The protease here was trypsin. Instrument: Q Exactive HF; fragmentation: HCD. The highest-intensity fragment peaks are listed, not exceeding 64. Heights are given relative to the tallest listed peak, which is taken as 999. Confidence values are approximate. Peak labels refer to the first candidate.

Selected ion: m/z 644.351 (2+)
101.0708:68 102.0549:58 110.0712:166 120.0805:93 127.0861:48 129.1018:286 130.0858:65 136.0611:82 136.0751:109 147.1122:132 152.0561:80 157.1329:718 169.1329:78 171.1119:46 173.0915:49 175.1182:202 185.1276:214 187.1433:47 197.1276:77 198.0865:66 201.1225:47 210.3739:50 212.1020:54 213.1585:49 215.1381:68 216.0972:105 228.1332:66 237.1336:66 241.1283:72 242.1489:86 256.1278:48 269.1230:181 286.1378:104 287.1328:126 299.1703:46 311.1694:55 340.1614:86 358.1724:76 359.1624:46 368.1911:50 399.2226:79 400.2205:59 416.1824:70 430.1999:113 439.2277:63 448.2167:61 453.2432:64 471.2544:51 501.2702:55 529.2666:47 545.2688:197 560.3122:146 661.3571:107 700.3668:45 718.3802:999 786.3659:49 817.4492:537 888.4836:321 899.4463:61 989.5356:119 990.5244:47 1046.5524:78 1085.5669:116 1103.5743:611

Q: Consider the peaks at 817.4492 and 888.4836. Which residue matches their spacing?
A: The gap is 71.0344, which matches alanine (A), residue mass 71.0371.

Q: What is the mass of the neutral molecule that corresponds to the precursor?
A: Neutral mass = 2 × (m/z − 1.00728) = 1286.687 Da.

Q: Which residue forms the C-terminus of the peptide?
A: Arginine, symbol R.

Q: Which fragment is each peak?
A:
157.1329,a2
171.1119,int IG
173.0915,int TA
175.1182,y1
185.1276,b2
198.0865,int NT-H2O
216.0972,int NT
228.1332,int LN
242.1489,b3
287.1328,int GGTA
299.1703,b4
400.2205,b5
453.2432,b6-H2O
471.2544,b6
560.3122,y5
661.3571,y6
700.3668,y7-H2O
718.3802,y7
817.4492,y8
888.4836,y9
989.5356,y10
1046.5524,y11
1085.5669,y12-H2O
1103.5743,y12

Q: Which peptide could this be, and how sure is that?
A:
1) AIGGTAVGTGLNTR [confident, 99%]

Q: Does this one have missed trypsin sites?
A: Zero missed sites.